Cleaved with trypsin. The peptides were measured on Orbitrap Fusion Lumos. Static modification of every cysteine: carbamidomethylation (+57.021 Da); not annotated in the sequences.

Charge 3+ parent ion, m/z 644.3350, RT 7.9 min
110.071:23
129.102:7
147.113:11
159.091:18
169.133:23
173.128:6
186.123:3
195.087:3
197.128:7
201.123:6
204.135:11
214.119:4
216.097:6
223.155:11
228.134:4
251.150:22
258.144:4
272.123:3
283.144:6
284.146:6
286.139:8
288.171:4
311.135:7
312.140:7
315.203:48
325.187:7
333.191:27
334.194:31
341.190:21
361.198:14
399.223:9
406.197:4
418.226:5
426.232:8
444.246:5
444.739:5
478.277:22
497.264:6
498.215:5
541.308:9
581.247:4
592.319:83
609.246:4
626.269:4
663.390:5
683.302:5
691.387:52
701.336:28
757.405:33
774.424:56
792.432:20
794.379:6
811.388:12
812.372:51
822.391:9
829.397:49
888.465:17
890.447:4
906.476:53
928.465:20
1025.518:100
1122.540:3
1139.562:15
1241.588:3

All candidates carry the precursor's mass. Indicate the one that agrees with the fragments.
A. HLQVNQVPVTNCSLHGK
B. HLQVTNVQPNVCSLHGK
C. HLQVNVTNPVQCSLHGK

The answer is HLQVNVTNPVQCSLHGK, option C. Matched ions (b and y): 8 for A, 9 for B and 15 for C.

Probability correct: 99%
Peak identities:
m/z 1025.518: y9
m/z 592.319: b5
m/z 774.424: b7-H2O
m/z 906.476: b8
m/z 691.387: b6
m/z 812.372: y7-NH3
m/z 829.397: y7
m/z 701.336: y6
m/z 169.133: int(PV-CO)
m/z 110.071: imm(H)
m/z 251.150: b2
m/z 478.277: b4
m/z 341.190: y3
m/z 792.432: b7
m/z 928.465: y8
m/z 888.465: b8-H2O
m/z 1139.562: y10
m/z 361.198: b3-H2O
m/z 811.388: y7-H2O
m/z 147.113: y1
m/z 223.155: a2
m/z 204.135: y2
m/z 541.308: y5
m/z 129.102: y1-H2O
m/z 197.128: int(PV)
m/z 325.187: int(PVQ)
m/z 173.128: int(VT-CO)
m/z 201.123: int(VT)
m/z 216.097: int(TN)
m/z 444.739: b8-H2O 2+
m/z 498.215: int(CSLH)
m/z 663.390: a6
m/z 214.119: int(VN)
m/z 406.197: y7-H2O 2+
m/z 228.134: int(QV)
m/z 195.087: int(HG)
m/z 186.123: y2-H2O
m/z 1122.540: y10-NH3